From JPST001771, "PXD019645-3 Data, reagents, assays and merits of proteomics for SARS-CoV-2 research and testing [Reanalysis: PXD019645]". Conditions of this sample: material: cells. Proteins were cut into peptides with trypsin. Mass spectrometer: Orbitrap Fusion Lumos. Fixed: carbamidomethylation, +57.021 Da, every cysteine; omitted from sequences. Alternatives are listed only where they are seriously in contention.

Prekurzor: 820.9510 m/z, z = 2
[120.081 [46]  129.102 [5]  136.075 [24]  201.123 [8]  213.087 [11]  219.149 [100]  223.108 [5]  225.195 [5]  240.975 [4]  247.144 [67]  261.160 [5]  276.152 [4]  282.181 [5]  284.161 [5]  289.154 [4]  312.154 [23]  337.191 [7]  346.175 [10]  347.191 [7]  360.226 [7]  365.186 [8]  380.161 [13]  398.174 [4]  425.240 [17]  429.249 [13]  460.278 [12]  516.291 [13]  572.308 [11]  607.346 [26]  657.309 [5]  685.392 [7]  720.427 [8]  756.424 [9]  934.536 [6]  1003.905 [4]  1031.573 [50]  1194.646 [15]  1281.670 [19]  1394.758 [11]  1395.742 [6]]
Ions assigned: y2 +EK at 276.152; y3 +A at 347.191; y4 +L at 460.278; y5 +F at 607.346; y6 +I at 720.427; y8 +DV at 934.536; y9 +P at 1031.573; y9^2+ at 516.291; y10 +Y at 1194.646; y11 +S at 1281.670; y12 +L at 1394.758; b2 +FV at 247.144; b3 +L at 360.226; y1-H2O at 129.102; b4-H2O at 429.249; a2 at 219.149; int(LS) at 201.123; int(PD) at 213.087; int(IF) at 261.160; int(PDV) at 312.154; int(PDVI) at 425.240; int(PDVIF) at 572.308; int(PDVIFL) at 685.392; imm F at 120.081; imm Y at 136.075
Candidates: {"FVLSYPDVIFLAEK": "confident, 99%"}
Mods: none | Chemical formula: C81H121N15O21 | Calculated mass: 1639.8861 Da | Mass error: +0.8 ppm | Intensity explained: 85% | Cleavages seen: 10 of 13 | Residues whose order the peaks leave open: F1-V2, D7-V8, E13-K14